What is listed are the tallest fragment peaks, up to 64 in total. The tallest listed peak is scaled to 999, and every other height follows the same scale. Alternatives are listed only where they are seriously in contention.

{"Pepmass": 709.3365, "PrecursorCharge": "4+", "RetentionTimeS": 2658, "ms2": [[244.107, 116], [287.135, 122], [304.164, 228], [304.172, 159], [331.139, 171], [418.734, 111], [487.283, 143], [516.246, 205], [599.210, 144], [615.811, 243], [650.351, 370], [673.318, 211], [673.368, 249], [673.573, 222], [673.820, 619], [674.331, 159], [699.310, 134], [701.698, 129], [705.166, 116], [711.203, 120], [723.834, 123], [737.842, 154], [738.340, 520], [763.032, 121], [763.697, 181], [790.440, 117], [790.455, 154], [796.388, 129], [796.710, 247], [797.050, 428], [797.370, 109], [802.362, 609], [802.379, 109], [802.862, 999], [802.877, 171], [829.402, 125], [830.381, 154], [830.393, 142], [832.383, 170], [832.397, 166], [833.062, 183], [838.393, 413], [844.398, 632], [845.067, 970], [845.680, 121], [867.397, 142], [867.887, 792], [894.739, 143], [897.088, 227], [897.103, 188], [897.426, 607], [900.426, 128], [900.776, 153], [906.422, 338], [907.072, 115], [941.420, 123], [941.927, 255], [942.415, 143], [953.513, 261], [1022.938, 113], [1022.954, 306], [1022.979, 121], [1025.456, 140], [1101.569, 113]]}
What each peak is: {"304.164": "y(2) +WV", "790.440": "y(7)", "953.513": "y(8) +Y", "802.862": "y(13)++", "615.811": "b(11)++", "673.318": "b(12)++ +D", "737.842": "b(13)++ +E", "802.362": "b(14)++ +E", "867.887": "b(15)++ +M", "941.420": "b(16)++ +F", "1022.954": "b(17)++ +Y", "796.388": "b(20)+++ +KLT", "844.398": "b(22)+++ +SG", "906.422": "b(23)+++ +W", "331.139": "int(SGW)", "941.927": "b(16)++ M+1"}
Peptide: STRAKDQNESLDEEMFYKLTSGWV, 0.90
Molecular formula: C123H188N32O43S | Backbone bonds with an ion: 10 of 23 | Protein match: Fermitin family homolog 2 (Fermt2, Q8CIB5) | Protein positions: 657-680 | Organism: Mus musculus | Neutral mass: 2833.317 Da

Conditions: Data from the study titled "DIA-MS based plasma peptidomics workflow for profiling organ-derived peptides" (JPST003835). The specimen is from Mus musculus. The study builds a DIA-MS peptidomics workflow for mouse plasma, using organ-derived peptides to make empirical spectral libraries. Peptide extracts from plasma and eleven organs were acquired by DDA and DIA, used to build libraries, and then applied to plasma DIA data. Conditions of this sample: material: kidney; extract: endogenous peptide extract. Protease treatment was omitted before the peptides were measured. The experiment used timsTOF HT as its mass spectrometer.